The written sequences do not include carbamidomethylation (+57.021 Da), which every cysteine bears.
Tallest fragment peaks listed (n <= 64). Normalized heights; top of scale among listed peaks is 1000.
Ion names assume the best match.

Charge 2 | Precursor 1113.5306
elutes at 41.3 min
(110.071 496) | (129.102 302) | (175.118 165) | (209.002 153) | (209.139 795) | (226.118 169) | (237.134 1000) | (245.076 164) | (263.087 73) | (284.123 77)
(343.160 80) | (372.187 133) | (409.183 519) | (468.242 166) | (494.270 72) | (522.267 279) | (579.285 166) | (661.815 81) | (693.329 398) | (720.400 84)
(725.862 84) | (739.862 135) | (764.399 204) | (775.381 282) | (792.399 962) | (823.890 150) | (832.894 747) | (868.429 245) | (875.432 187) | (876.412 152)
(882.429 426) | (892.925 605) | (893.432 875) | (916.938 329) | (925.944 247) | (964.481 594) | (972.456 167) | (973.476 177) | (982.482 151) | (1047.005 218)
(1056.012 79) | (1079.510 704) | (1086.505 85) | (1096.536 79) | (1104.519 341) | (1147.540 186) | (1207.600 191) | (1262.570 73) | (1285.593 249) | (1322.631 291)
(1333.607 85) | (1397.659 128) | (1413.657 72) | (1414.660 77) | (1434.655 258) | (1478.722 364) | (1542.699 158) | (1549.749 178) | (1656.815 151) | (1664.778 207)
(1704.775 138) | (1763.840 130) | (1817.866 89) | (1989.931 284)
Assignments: 110.07 [immonium H], 209.14 [a2], 237.13 [b2], 245.08 [y2-H2O], 263.09 [y2], 343.16 [int GDLG], 372.19 [int GNVT], 409.18 [b4], 494.27 [a5], 522.27 [b5], 579.29 [b6], 661.82 [b13++], 693.33 [b7], 739.86 [b15++], 764.40 [a8], 775.38 [b16++], 792.40 [b8], 823.89 [b17-H2O++], 832.89 [b17++], 875.43 [b9-H2O], 876.41 [b9-NH3], 882.43 [b18++], 893.43 [b9], 916.94 [b19-H2O++], 925.94 [b19++], 964.48 [b10], 973.48 [b20-H2O++], 982.48 [b20++], 1047.01 [b21++], 1079.51 [b11], 1104.52 [parent-H2O++], 1147.54 [y11], 1207.60 [b12], 1262.57 [y12], 1322.63 [b13], 1333.61 [y13], 1434.66 [y14], 1478.72 [b15], 1549.75 [b16], 1664.78 [b17], 1704.78 [y17], 1763.84 [b18], 1817.87 [y18], 1989.93 [y20]
Candidate peptides:
1. HVGDLGNVTADKDGVADVSIED: very strong
Modifications: none; Elemental formula: C92H148N26O38; Monoisotopic mass: 2225.0448 Da; Precursor mass error: +0.8 ppm; Backbone bonds with an ion: 18 of 21; Protein: Superoxide dismutase [Cu-Zn] (SOD1, P00441); Measured neutral mass: 2225.047 Da; Cleavage: one end was not made by the enzyme

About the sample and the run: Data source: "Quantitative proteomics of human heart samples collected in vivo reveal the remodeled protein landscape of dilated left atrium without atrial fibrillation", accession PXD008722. The specimen is from Homo sapiens. Recorded for this sample: material: right atrium biopsy; clinical group: mitral valve regurgitation; fraction: 2. The protein sample was treated with trypsin for digestion. Recorded with HCD fragmentation (instrument: Q Exactive).